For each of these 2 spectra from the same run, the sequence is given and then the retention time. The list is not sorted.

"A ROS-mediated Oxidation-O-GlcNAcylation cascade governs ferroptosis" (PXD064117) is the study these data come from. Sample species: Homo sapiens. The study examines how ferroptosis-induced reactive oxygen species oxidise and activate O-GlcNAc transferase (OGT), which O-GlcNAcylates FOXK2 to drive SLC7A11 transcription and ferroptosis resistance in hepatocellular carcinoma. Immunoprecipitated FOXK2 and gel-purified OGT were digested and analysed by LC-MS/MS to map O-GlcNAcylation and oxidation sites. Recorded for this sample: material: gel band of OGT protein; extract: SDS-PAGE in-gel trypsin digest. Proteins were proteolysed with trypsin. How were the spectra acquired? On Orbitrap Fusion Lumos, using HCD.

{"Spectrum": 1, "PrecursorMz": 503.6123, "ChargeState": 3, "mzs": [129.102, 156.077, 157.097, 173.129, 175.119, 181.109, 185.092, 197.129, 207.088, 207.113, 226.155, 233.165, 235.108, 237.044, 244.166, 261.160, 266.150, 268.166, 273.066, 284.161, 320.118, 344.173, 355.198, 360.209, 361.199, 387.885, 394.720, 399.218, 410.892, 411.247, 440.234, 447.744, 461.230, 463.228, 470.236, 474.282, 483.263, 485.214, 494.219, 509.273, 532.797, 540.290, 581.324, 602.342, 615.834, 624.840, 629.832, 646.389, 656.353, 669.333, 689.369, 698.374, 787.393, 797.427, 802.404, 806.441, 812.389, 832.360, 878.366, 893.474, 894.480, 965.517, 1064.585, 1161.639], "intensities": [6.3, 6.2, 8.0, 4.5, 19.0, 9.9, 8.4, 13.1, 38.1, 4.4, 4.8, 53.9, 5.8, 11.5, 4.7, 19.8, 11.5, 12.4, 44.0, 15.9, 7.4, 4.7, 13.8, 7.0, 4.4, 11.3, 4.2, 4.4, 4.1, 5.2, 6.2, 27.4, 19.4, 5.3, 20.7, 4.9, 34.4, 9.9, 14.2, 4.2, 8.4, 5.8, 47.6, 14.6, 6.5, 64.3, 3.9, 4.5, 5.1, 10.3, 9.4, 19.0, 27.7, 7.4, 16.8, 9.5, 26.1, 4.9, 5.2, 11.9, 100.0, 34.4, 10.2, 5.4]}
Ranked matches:
1. IFSPVAPKEEHVR (0.99)
Peak identities:
894.480 → y7+
624.840 → y11++
233.165 → a2+
581.324 → y10++
483.263 → y8++
965.517 → y8+
447.744 → y7++
261.160 → b2+
698.374 → y12++
175.119 → y1+
284.161 → internal SPV
355.198 → internal PKE
197.129 → internal PV
268.166 → internal PVA
266.150 → internal SPV-H2O
387.885 → y10+++
669.333 → y5+
1064.585 → y9+
689.369 → y12-H2O++
185.092 → internal SP
532.797 → y9++
157.097 → internal SP-CO
797.427 → y6+
615.834 → y11-H2O++
540.290 → y4+
235.108 → internal FS
1161.639 → y10+
411.247 → y3+
226.155 → internal PK
207.113 → internal FS-CO
399.218 → y6++
Elution time: 26.3 minutes

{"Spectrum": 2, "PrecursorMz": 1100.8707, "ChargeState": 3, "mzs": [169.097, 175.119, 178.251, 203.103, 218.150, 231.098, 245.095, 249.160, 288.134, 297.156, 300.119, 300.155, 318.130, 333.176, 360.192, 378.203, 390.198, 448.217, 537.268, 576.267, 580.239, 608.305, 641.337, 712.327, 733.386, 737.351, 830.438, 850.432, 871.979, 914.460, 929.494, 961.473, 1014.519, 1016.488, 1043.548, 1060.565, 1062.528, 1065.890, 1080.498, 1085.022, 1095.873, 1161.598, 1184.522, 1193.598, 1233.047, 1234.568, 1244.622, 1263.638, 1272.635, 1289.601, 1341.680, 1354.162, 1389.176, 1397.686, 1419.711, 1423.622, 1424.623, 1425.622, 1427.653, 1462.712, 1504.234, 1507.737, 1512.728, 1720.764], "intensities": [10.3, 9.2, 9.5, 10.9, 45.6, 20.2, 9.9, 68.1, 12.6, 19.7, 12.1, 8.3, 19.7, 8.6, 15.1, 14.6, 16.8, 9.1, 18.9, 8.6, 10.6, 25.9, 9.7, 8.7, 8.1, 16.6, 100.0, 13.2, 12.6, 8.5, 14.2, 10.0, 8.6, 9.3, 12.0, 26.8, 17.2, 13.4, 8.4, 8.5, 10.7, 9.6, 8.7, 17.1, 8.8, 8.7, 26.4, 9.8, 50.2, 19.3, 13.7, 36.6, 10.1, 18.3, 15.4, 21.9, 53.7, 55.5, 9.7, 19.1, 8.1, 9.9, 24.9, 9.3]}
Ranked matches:
1. YLTESYGTGQDIDDRIVEANPLLEAFGN[Deamidated]AK (0.99)
Peak identities:
249.160 → a2+
1425.622 → b13-H2O+
1272.635 → y24++
218.150 → y2+
1354.162 → y25++
1060.565 → y10+
608.305 → y6+
1512.728 → y28++
231.098 → internal TE
318.130 → internal TES
537.268 → y5+
1397.686 → y26++
1193.598 → y22++
390.198 → y4+
737.351 → y7+
360.192 → b3-H2O+
378.203 → b3+
929.494 → y17++
850.432 → y8+
871.979 → y16++
300.119 → internal TES-H2O
1043.548 → y19++
203.103 → internal TE-CO
1389.176 → y26-NH3++
1263.638 → y24-H2O++
333.176 → y3+
576.267 → b5-H2O+
300.155 → internal VEA
Elution time: 46.0 minutes